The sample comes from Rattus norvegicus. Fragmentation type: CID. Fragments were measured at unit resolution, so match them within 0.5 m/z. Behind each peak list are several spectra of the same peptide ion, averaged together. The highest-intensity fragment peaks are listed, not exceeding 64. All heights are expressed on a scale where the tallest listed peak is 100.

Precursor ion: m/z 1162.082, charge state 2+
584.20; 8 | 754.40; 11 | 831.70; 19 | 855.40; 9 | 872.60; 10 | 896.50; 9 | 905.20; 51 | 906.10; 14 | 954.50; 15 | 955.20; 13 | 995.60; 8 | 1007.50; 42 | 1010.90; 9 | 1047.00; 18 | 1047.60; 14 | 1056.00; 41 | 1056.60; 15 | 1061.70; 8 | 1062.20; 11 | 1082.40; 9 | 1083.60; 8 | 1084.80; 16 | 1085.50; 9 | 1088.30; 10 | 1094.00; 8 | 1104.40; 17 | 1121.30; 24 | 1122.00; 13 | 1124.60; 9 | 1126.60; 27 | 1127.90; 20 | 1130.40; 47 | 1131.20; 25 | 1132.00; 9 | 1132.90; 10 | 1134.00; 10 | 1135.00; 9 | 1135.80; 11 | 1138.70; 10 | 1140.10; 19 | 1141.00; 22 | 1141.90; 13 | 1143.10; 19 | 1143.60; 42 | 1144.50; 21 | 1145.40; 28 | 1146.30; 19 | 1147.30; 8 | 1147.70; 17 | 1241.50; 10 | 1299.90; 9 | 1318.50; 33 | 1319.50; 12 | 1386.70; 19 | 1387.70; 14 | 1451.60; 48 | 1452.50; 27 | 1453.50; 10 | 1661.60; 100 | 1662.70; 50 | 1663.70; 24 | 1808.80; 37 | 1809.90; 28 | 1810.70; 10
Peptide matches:
  NSTIVFPLPIDMLQGIM[Oxidation]GSHH, probability 0.95
Molecular formula: C103H163N27O30S2; Backbone bonds with an ion: 11 of 20; Residues whose order the peaks leave open: N1-S2, P7-L8, P9-I10, L13-Q14, G15-I16, M17-H21
Marked peaks: 1661.60 (y15); 905.20 (y16++); 1662.70 (y15 M+1); 1451.60 (y13); 1808.80 (y16); 1809.90 (y16 M+1); 1452.50 (y13 M+1); 1126.60 (y10); 954.50 (y17++); 754.40 (y7); 1241.50 (y11); 872.60 (b8); 1082.40 (b10); 1010.90 (y18++); 855.40 (b8-NH3); 1061.70 (y19++); 584.20 (y5); 995.60 (y9); 1083.60 (b10 M+1)